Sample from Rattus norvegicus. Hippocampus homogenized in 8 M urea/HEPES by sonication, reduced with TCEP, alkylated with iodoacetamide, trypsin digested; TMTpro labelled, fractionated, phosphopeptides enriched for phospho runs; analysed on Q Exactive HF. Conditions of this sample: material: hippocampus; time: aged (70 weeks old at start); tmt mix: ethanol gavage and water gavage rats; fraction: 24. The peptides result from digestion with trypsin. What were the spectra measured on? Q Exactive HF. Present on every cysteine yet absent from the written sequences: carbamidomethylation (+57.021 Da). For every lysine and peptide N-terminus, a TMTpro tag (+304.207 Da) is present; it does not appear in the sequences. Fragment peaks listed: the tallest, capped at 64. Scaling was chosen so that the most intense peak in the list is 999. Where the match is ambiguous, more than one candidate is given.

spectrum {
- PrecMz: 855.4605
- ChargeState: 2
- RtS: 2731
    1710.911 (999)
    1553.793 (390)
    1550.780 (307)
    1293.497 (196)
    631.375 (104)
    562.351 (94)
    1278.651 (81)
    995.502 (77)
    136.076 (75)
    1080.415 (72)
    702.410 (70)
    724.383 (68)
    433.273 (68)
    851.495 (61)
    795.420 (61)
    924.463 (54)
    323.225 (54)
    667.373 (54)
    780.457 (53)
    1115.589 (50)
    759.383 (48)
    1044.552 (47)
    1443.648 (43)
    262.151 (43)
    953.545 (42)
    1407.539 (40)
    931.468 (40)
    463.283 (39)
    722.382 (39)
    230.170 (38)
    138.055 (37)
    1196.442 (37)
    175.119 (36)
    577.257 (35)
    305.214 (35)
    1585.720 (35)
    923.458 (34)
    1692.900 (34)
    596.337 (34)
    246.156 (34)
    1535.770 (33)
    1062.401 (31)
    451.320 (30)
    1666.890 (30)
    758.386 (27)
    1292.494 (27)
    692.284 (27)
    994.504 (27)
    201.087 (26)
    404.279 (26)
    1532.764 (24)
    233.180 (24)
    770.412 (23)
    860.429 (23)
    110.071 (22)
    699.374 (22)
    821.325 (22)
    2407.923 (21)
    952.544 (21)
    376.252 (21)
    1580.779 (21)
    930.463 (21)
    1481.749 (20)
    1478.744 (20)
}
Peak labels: 175.119 y1, 246.156 y2, 758.386 y8, 930.463 y10, 433.273 b1, 596.337 b2, 667.373 b3, 780.457 b4, 851.495 b5, 952.544 b6, 136.076 imm. Y, 305.214 tag ion
ID: QYALATPGATGEAR
Probability: 90%
Could also be: none in contention
Modifications: only the fixed ones | Formula: C68[13C]7H121N19[15N]2O24 | Matched intensity: 12% | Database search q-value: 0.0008 | Measured neutral mass: 1708.906 Da | Stretches of unproven order: P7-E12
Probable second peptide in the scan: ASVCAEAYNPDEEEDDAESR, charge 3, m/z 854.37; its peaks: 262.151 y2, 463.283 b2, 562.351 b3, 577.257 y5, 692.284 y6, 722.382 b4, 821.325 y7